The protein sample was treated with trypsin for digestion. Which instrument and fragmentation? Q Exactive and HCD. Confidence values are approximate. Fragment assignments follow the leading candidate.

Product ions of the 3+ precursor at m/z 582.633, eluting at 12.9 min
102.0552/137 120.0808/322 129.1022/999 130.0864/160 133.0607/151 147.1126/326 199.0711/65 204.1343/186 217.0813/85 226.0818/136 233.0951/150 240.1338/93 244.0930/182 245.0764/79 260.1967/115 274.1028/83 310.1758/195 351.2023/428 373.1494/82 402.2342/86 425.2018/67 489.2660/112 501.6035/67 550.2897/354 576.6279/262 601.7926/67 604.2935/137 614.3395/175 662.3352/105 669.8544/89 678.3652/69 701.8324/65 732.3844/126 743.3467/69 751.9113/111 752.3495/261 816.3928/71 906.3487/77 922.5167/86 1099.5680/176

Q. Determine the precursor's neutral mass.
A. The expression (m/z − 1.00728) × 3 evaluates to 1744.877 Da.

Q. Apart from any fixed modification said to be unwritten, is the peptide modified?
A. Yes, list deamidation on N11.

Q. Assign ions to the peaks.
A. 147.11 = y1 | 402.23 = y4 | 489.27 = y5 | 604.29 = y6 | 732.38 = y7 | 1099.57 = y11 | 550.29 = y11++ | 614.34 = y12++ | 678.37 = y13++ | 751.91 = y14++ | 501.60 = y14+++ | 244.09 = b2 | 129.10 = y1-H2O | 130.09 = y1-NH3 | 669.85 = y13-NH3++ | 226.08 = b2-H2O | 373.15 = b3-H2O | 102.06 = a1 | 576.63 = parent-H2O+++ | 120.08 = imm. F

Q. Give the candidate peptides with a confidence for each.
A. ENFQKPGNVKN[Deamidated]SPGTK
Reliability: 0.99